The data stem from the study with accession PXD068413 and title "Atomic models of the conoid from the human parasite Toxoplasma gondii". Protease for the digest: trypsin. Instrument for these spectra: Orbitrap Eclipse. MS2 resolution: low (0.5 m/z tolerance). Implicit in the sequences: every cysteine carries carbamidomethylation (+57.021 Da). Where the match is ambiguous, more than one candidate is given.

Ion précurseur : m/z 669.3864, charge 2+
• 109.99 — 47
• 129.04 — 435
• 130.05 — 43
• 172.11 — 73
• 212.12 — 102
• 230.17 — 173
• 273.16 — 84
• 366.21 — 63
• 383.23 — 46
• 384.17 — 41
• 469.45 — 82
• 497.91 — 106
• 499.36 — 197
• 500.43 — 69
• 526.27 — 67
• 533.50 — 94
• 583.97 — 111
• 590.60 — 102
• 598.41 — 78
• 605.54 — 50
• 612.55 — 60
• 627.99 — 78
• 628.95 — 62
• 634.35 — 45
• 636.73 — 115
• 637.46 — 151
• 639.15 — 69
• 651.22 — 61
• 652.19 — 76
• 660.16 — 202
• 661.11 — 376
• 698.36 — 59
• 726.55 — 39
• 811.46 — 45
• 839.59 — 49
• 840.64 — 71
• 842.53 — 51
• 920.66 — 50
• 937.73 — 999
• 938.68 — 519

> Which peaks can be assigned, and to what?
b2 at 172.11, b3 at 273.16, b4-H2O at 383.23, y9^2 at 469.45, y5 at 499.36, y5 M+1 at 500.43, y10^2 at 533.50, y11^2 at 583.97, y6 at 598.41, y7 at 726.55, a8 at 811.46, b8 at 839.59, y8 at 840.64, y9-NH3 at 920.66, y9 at 937.73, y9 M+1 at 938.68

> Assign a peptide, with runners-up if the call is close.
GNTKPNKVPVAGR 99%

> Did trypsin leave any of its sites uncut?
1: after K7.